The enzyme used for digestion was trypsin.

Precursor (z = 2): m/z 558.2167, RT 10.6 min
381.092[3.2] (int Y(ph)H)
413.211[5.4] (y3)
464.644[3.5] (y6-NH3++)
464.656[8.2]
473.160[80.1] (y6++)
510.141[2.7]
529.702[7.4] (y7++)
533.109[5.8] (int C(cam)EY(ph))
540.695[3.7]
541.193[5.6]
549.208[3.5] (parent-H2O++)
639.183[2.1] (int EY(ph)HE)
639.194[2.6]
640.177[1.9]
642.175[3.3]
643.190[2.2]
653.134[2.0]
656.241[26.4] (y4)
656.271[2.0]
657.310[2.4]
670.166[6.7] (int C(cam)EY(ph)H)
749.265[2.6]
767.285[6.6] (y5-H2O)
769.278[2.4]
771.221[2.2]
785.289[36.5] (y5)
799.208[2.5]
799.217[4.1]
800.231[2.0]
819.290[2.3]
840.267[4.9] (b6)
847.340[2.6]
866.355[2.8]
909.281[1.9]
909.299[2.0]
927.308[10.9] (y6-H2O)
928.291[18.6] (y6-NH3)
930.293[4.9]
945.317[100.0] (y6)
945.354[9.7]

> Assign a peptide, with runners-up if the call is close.
#1 GIC(cam)EY(ph)HEK (0.99)

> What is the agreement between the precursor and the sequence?
Theoretical m/z = 558.2150, thus error = +3.0 ppm.

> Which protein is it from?
Protein SGT1 homolog (SUGT1, Q9Y2Z0), residues 86 to 93.

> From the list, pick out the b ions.
b6.

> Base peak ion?
m/z 945.317 is y6: the last 6 residues (CEYHEK), charge 1+.